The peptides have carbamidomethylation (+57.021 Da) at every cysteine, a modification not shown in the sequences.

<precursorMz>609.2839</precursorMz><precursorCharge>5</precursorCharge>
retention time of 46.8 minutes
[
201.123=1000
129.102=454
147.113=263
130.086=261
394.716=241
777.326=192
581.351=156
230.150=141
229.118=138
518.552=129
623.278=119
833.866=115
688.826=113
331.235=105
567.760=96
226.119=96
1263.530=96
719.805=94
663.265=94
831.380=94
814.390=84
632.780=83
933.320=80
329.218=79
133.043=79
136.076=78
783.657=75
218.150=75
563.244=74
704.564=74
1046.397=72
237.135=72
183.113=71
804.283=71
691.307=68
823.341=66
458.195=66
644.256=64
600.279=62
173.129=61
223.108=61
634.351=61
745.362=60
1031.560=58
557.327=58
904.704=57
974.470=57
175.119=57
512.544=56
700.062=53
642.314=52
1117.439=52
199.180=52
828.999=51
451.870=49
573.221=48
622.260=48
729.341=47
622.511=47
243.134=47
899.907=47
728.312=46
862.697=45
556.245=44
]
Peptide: DLTKVHTECCHGDLLECADDRADLAK
How sure: 0.99
Intensity explained: 68% | Measured neutral mass: 3041.383 Da
Peak identities: 201.123 = a2, 129.102 = y1-H2O, 147.113 = y1, 130.086 = y1-NH3, 394.716 = y7++, 777.326 = b13++, 230.150 = internal TK, 229.118 = b2, 518.552 = b13+++, 623.278 = y11-H2O++, 833.866 = b14++, 688.826 = y12++, 331.235 = y3, 567.760 = y10++, 1263.530 = b21++, 719.805 = b12++, 831.380 = y15++, 329.218 = internal TKV, 133.043 = immonium C(cam), 783.657 = y20+++, 218.150 = y2, 237.135 = internal VH, 691.307 = b11++, 458.195 = internal ADDR, 600.279 = y16+++, 745.362 = y13++, 557.327 = b5, 904.704 = b23+++, 243.134 = internal LE, 899.907 = y16++, 556.245 = b14+++

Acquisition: The sample comes from Homo sapiens. Recorded for this sample: clinical group: histologically normal; time: fetal; material: liver; extract: basic reversed-phase peptide fractionation; method: basic reversed-phase fractionation, LTQ Orbitrap Elite; fraction: 32. The experiment used HCD for fragmentation.